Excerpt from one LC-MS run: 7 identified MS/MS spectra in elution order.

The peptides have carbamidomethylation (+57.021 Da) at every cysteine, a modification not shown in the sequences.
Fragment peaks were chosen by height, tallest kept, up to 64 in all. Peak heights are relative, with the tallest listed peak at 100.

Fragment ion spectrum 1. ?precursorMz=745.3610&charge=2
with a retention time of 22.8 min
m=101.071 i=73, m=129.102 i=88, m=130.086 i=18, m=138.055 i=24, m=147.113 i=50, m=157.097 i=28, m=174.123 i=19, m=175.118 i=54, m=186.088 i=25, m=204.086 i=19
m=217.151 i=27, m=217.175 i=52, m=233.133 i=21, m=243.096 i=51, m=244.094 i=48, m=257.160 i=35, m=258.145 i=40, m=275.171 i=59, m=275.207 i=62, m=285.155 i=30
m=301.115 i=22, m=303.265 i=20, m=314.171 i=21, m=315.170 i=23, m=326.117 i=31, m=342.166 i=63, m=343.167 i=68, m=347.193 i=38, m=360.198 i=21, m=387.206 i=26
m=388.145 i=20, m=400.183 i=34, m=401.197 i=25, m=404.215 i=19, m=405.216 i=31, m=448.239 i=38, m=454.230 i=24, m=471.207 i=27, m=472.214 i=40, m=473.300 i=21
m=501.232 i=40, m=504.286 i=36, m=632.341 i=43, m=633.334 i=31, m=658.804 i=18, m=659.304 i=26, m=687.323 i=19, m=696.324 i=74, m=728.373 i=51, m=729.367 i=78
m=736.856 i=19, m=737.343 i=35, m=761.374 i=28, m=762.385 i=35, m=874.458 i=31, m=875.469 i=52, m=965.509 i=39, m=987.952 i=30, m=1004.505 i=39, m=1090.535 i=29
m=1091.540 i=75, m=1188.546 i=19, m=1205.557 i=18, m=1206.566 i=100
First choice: VGQDSELENQDKK
Probability: 99%
Calculated mass: 1488.7056 Da; Precursor mass error: +1.2 ppm; Backbone bonds with an ion: 8 of 12; Precursor neutral mass: 1488.707 Da
Fragment annotation:
  101.071 imm. Q
  129.102 a2
  130.086 y1-NH3
  147.113 y1
  157.097 b2
  257.160 a3
  275.207 y2
  285.155 b3
  301.115 int GQD
  388.145 int GQDS
  400.183 b4
  632.341 y5
  658.804 y11-NH3(2+)
  659.304 y11-NH3(2+) 13C
  687.323 y12-NH3(2+)
  736.856 p-NH3(2+)
  761.374 y6
  874.458 y7
  1090.535 y9
  1188.546 y10-NH3
  1205.557 y10

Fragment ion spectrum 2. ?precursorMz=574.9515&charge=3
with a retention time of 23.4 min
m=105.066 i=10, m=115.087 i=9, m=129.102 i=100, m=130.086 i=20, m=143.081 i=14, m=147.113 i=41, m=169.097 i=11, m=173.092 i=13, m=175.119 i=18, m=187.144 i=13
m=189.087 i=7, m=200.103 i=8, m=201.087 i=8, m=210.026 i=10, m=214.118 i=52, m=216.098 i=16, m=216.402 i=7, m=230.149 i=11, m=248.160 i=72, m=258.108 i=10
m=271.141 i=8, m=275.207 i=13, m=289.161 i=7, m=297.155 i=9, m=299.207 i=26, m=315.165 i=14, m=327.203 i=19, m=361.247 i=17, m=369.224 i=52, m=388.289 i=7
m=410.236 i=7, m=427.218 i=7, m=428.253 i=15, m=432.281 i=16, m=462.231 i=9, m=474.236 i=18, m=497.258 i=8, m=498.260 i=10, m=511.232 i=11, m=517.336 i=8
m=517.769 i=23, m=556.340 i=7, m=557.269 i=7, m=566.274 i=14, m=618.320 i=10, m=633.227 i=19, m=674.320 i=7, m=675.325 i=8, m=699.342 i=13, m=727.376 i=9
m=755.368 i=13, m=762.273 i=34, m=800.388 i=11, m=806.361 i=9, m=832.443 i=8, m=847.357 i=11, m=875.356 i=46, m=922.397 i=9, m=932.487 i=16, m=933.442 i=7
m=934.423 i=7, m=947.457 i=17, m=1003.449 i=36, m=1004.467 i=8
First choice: RPKEEDPATGTGDPPR
Probability: 90%
Calculated mass: 1721.8333 Da; Precursor mass error: -0.4 ppm; Backbone bonds with an ion: 6 of 15; Precursor neutral mass: 1721.833 Da
Fragment annotation:
  175.119 y1
  271.141 y5(2+)
  369.224 y3
  462.231 b8(2+)
  699.342 y7
  727.376 a6
  755.368 b6
  800.388 y8

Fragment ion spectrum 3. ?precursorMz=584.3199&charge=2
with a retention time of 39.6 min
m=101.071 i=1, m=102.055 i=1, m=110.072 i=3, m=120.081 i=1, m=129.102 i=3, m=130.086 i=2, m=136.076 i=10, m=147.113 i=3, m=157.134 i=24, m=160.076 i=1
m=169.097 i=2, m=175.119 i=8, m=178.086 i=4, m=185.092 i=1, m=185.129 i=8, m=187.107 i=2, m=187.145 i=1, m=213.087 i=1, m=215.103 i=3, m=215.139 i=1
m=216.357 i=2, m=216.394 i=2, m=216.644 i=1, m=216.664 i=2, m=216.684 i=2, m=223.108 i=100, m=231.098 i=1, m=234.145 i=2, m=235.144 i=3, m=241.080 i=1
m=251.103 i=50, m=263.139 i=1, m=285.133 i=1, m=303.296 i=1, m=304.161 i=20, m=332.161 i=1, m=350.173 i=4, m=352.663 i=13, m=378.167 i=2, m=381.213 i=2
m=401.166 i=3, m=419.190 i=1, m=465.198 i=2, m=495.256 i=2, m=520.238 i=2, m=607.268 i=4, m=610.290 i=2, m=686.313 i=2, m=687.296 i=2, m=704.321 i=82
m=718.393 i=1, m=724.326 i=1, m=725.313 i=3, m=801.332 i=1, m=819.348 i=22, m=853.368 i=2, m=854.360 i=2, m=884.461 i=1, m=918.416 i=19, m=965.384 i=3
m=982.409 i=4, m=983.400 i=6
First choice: LAQHALAGMQK
Probability: 90%
Calculated mass: 1166.6230 Da; Precursor mass error: +1.9 ppm; Backbone bonds with an ion: 3 of 10; Precursor neutral mass: 1166.625 Da
Fragment annotation:
  101.071 imm. Q
  110.072 imm. H
  129.102 y1-H2O
  130.086 y1-NH3
  147.113 y1
  157.134 a2
  185.129 b2
  718.393 y7
Probably mixed in: SYVDPSTDER/2 at m/z 584.76, with y1 175.119, b2 251.103, y2 304.161, b3 350.173, y3 419.190, b4 465.198, y4 520.238, y5 607.268, y6 704.321, y7 819.348, y8 918.416

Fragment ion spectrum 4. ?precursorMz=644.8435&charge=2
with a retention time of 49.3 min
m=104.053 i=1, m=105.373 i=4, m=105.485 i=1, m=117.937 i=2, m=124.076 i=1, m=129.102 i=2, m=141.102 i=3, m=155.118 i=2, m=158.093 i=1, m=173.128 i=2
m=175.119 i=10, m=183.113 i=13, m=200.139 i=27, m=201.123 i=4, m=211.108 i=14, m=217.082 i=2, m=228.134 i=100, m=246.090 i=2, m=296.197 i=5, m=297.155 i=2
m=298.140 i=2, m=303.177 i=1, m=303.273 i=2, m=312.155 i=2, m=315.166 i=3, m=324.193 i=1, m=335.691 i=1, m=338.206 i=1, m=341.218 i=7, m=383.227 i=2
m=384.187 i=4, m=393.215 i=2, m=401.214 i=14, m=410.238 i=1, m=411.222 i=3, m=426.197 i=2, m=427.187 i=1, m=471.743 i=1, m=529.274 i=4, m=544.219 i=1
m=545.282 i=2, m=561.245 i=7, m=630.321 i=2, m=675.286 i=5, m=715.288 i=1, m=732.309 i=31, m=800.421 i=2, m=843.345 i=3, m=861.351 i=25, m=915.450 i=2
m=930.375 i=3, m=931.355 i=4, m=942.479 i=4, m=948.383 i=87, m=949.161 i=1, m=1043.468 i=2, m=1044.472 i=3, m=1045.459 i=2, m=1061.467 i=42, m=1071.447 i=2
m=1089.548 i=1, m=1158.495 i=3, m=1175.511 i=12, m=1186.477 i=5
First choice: KAFPEHLYQR
Probability: 90%
Calculated mass: 1287.6724 Da; Precursor mass error: +0.0 ppm; Backbone bonds with an ion: 4 of 9; Precursor neutral mass: 1287.672 Da
Fragment annotation:
  158.093 y1-NH3
  175.119 y1
  183.113 b2-NH3
  200.139 b2
  303.177 y2
  471.743 y7(2+)
  545.282 y8(2+)
  942.479 y7
  1089.548 y8
Probably mixed in: INISEGNCPER/2 at m/z 644.80, with b2 228.134, b3 341.218, y3 401.214, y4 561.245, y5 675.286, y6 732.309, y7 861.351, y8 948.383, y9 1061.467, y10 1175.511

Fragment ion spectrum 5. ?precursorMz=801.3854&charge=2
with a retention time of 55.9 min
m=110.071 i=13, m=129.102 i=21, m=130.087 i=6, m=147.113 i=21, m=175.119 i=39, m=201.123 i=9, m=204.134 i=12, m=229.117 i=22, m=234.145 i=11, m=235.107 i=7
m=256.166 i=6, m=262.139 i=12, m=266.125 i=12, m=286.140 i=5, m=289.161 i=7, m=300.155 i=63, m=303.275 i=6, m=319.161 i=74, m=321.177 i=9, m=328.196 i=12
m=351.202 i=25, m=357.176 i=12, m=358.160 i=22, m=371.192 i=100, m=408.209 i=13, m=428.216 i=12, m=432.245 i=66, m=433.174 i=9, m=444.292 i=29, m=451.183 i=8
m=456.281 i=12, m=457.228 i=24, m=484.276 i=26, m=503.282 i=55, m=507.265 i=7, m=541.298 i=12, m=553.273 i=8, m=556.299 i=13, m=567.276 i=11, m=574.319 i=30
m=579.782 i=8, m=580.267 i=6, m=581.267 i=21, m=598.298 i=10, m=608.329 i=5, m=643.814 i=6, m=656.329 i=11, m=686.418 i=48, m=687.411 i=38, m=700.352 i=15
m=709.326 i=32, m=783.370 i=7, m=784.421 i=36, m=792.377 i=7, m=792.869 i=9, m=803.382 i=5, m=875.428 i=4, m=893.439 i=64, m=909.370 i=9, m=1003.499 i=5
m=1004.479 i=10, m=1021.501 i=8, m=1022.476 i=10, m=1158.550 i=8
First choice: SDIGAHQPGMSLSSSK
Probability: 99%
Calculated mass: 1600.7515 Da; Precursor mass error: +2.9 ppm; Backbone bonds with an ion: 10 of 15; Precursor neutral mass: 1600.756 Da
Fragment annotation:
  110.071 imm. H
  129.102 y1-H2O
  130.087 y1-NH3
  147.113 y1
  234.145 y2
  266.125 int GAH
  286.140 int DIG
  321.177 y3
  357.176 int DIGA
  408.209 y4
  503.282 y5-H2O
  553.273 a6
  579.782 y11(2+)
  581.267 b6
  608.329 y6
  643.814 y13(2+)
  700.352 y14(2+)
  709.326 b7
  792.377 p-H2O(2+)
  792.869 p-NH3(2+)
  875.428 y9-H2O
  893.439 y9
  1004.479 y10-NH3
  1021.501 y10
  1158.550 y11

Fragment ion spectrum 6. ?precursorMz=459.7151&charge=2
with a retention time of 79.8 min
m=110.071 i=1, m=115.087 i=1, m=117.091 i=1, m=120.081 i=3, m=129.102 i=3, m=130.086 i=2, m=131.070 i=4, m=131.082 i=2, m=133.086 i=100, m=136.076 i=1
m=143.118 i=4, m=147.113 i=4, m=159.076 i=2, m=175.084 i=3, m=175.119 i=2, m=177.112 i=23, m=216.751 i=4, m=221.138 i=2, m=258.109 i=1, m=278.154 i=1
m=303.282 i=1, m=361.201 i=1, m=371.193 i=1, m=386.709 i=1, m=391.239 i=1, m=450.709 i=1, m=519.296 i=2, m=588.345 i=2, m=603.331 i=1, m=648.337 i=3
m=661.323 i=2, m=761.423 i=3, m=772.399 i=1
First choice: QEGGWWR
Probability: 90%
Calculated mass: 917.4144 Da; Precursor mass error: +1.4 ppm; Backbone bonds with an ion: 3 of 6; Precursor neutral mass: 917.416 Da
Fragment annotation:
  175.119 y1
  258.109 b2
  361.201 y2
  450.709 p-H2O(2+)
  661.323 y5
Probably mixed in: GTLEQIMK/2 at m/z 460.25, with y1 147.113, b2 159.076, y2 278.154, y3 391.239, y4 519.296, y5 648.337, y6 761.423

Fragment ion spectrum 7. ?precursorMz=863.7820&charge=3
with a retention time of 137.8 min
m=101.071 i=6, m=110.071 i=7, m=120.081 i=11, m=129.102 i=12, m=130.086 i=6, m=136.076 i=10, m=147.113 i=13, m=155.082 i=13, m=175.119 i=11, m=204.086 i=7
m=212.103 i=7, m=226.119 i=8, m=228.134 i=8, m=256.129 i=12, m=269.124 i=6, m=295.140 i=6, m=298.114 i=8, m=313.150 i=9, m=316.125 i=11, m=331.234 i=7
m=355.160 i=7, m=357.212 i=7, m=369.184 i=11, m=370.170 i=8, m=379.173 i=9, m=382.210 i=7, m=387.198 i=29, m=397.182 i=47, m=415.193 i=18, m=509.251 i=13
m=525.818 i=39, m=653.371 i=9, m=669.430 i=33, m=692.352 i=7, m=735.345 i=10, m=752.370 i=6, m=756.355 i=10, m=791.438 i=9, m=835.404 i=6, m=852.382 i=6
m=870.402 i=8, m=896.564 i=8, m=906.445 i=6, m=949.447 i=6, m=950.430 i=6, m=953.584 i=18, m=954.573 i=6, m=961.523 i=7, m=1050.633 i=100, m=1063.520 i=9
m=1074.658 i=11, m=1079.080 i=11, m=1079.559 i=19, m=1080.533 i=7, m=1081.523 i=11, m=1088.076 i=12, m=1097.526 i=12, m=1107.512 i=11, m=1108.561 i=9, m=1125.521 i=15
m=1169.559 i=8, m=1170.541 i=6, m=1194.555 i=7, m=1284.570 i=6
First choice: GSGGGVPGGSETGGLGGPGTPGGGLPQLALK
Probability: 90%
Calculated mass: 2588.3194 Da; Precursor mass error: +1.8 ppm; Backbone bonds with an ion: 10 of 30; Precursor neutral mass: 2588.324 Da
Fragment annotation:
  101.071 imm. Q
  129.102 y1-H2O
  130.086 y1-NH3
  147.113 y1
  155.082 int PG
  212.103 int PGG
  226.119 int PQ
  228.134 int GGL
  256.129 int PGT
  269.124 int GGPG
  298.114 b5-H2O
  313.150 int GPGT
  316.125 b5
  331.234 y3
  382.210 int PGGGL
  387.198 a6
  397.182 b6-H2O
  415.193 b6
  525.818 y11(2+)
  669.430 y6
  896.564 y9
  953.584 y10
  1050.633 y11
  1079.080 y25-H2O(2+)
  1079.559 y25-NH3(2+)
  1088.076 y25(2+)
  1170.541 b15
  1284.570 b17

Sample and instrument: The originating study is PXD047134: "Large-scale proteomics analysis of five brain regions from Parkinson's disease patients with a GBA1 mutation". organism=Homo sapiens. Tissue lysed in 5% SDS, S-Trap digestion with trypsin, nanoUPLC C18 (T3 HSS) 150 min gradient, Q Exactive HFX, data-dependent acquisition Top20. Sample conditions: material: brain tissue; clinical group: idiopathic Parkinson's disease. Enzyme used for proteolysis: trypsin. Fragmentation technique: HCD.